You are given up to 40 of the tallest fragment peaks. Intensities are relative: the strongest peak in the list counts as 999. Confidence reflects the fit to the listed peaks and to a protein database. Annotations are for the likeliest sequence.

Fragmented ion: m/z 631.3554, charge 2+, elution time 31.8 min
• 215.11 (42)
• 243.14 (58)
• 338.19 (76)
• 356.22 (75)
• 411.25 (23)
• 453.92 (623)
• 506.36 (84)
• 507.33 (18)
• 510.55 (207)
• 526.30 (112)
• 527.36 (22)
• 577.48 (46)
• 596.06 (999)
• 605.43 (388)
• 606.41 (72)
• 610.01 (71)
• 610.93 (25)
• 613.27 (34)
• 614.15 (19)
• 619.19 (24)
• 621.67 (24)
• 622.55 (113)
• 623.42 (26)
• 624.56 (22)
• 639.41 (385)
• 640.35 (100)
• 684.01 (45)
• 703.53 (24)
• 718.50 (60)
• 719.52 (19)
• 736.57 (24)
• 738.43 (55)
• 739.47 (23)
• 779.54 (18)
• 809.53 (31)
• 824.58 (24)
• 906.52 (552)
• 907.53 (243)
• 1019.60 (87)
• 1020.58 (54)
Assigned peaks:
215.11  a2
243.14  b2
338.19  b3-H2O
356.22  b3
411.25  y3
453.92  y8^2
506.36  b5-H2O
510.55  y9^2
526.30  y4
527.36  y4+i
605.43  b6-H2O
622.55  parent-H2O^2
623.42  b6
639.41  y5
640.35  y5+i
718.50  b7-H2O
719.52  b7-H2O+i
736.57  b7
738.43  y6
739.47  y6+i
809.53  y7
906.52  y8
907.53  y8+i
1019.60  y9
1020.58  y9+i
Top candidate: EILPAVLDYTK - 0.99
Mods: none | Explained intensity: 70% | Bonds covered: 7 of 10 | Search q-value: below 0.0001 | Neutral mass: 1260.696 Da

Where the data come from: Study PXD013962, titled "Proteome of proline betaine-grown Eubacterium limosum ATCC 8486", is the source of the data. Origin (species): Eubacterium limosum. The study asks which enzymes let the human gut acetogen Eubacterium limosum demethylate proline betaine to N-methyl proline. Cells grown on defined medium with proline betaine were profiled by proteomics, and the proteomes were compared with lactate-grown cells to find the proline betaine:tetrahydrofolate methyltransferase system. Conditions of this sample: strain: ATCC 8486; material: cells; medium: defined medium with 50 mM proline betaine; treatment: growth substrate proline betaine. Digestion was done with trypsin. The instrument in this experiment was Orbitrap Fusion. Fragment m/z values are accurate only to about 0.5.